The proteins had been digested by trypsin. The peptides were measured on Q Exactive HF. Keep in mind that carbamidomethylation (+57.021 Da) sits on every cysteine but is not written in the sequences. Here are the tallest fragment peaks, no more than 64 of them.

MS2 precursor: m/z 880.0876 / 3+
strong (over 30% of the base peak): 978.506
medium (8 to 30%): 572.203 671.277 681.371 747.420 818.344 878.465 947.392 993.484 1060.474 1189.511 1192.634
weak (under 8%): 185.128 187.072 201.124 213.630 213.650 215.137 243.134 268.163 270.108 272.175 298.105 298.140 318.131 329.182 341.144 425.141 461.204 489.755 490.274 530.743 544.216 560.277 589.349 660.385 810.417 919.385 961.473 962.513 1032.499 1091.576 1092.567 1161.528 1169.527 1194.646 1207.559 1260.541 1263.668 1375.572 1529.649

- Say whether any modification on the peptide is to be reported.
  The answer is no.

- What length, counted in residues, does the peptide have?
  Residue count: 23.

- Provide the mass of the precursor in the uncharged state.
  It comes to 2637.241 Da, via (m/z − 1.00728) × 3.

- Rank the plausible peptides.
  1) DDGHFVFELEADATIPAEYVLMR - 0.99

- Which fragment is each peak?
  {"internal AD": 187.072, "internal TI": 215.137, "internal EL": 243.134, "internal PAE": 298.140, "b4": 425.141, "internal PAEY": 461.204, "y8^2": 489.755, "b9^2": 530.743, "a5": 544.216, "b5": 572.203, "b6": 671.277, "y5": 681.371, "y6": 810.417, "b7": 818.344, "a8": 919.385, "b8": 947.392, "y8-17": 961.473, "y8": 978.506, "b9": 1060.474, "y9": 1091.576, "b10": 1189.511, "y10": 1192.634, "b11": 1260.541, "y11": 1263.668, "b12": 1375.572, "b14-18": 1529.649}

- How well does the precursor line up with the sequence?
  The m/z should be 880.0880 in theory, so the error is -0.4 ppm.

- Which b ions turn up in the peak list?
  b4, b5, b6, b7, b8, b9, b10, b11 and b12.